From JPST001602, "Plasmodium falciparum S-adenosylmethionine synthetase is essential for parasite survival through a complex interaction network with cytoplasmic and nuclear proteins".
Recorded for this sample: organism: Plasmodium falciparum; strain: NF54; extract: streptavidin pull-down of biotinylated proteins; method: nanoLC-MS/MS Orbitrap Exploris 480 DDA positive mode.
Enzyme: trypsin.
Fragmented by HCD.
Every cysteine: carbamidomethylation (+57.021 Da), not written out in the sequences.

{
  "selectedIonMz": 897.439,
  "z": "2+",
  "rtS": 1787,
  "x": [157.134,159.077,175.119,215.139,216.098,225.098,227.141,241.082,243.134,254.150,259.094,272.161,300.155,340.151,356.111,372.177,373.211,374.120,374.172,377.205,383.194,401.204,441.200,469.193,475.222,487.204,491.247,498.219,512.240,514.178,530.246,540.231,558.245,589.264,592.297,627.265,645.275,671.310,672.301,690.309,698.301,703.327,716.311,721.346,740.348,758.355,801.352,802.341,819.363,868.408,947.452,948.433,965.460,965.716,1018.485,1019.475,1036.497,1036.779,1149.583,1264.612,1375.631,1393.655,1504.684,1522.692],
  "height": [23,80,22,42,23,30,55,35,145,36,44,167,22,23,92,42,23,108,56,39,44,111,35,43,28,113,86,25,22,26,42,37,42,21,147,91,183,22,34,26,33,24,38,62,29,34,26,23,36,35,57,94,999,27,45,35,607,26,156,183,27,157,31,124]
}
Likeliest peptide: SAIEEDIAPFETNTEK (probable, 90%)
Mods: none
Theoretical neutral mass: 1792.8367 Da
Explained intensity: 88%
Backbone bonds with an ion: 12 of 15
Marked peaks: 377.205 -> y3 | 491.247 -> y4 | 592.297 -> y5 | 721.346 -> y6 | 868.408 -> y7 | 965.460 -> y8 | 1036.497 -> y9 | 1149.583 -> y10 | 1264.612 -> y11 | 1393.655 -> y12 | 1522.692 -> y13 | 159.077 -> b2 | 272.161 -> b3 | 401.204 -> b4 | 530.246 -> b5 | 645.275 -> b6 | 758.355 -> b7 | 703.327 -> y6-H2O | 947.452 -> y8-H2O | 948.433 -> y8-NH3 | 1018.485 -> y9-H2O | 1019.475 -> y9-NH3 | 1375.631 -> y12-H2O | 1504.684 -> y13-H2O | 254.150 -> b3-H2O | 383.194 -> b4-H2O | 512.240 -> b5-H2O | 627.265 -> b6-H2O | 740.348 -> b7-H2O | 373.211 -> a4 | 215.139 -> internal-IE-CO | 216.098 -> internal-TN | 241.082 -> internal-EE-H2O | 243.134 -> internal-IE | 259.094 -> internal-EE | 300.155 -> internal-DIA | 356.111 -> internal-EED-H2O | 372.177 -> internal-IEE | 374.120 -> internal-EED | 374.172 -> internal-PFE | 475.222 -> internal-PFET | 487.204 -> internal-IEED | 589.264 -> internal-PFETN | 690.309 -> internal-PFETNT